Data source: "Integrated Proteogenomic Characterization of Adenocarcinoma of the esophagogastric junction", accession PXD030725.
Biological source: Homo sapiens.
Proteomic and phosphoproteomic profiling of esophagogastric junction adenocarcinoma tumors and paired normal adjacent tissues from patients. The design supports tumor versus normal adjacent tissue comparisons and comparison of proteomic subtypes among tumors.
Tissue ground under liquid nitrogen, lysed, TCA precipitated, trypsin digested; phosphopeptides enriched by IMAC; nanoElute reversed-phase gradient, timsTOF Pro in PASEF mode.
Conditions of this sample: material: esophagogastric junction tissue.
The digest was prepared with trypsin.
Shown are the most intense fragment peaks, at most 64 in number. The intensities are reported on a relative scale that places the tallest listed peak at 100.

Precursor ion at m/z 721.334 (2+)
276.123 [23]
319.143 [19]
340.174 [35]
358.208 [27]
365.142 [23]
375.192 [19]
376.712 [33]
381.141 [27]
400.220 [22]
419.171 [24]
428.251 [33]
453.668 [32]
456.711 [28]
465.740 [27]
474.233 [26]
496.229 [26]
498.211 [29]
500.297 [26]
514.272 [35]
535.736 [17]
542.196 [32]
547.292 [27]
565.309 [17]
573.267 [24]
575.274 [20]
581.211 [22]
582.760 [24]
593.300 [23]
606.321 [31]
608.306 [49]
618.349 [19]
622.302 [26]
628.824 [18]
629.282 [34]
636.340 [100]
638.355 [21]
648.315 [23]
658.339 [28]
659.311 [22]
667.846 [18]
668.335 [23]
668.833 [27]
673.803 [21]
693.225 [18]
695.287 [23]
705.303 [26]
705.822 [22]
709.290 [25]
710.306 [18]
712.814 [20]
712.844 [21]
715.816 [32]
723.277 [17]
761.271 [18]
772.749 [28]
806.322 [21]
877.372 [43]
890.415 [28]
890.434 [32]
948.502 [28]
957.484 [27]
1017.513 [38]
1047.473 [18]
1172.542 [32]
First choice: VLHSQAPQSSMQE (prob. 0.55); or anything else (prob. 0.45)
Precursor neutral mass: 1440.653 Da
Peak annotations:
mz,ion
276.123,y2+
465.740,b9-H2O++
547.292,b5-H2O+
565.309,b5+
575.274,b11-NH3++
636.340,b6+
709.290,y6+
712.814,precursor-NH3++
806.322,y7+
877.372,y8+
948.502,b9+
1017.513,b10-H2O+